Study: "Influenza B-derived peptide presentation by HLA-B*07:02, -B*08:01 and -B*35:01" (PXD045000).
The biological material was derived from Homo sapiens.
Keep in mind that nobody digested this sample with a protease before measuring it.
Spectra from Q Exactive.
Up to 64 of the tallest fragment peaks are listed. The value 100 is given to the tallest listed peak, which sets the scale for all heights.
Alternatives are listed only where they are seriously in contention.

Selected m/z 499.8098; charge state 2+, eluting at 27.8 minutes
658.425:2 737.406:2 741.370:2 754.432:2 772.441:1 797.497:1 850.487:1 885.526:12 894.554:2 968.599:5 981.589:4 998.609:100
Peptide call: SPRVTGRLL
Probability: 0.90
Calculated mass: 997.6033 Da
Explained intensity: 83%
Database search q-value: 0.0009
Organism: Homo sapiens
Precursor neutral mass: 997.605 Da
Ion assignments:
mz,ion
658.425,y6
754.432,b7
797.497,y7-NH3
894.554,y8-NH3
737.406,b7-NH3
850.487,b8-NH3
998.609,prec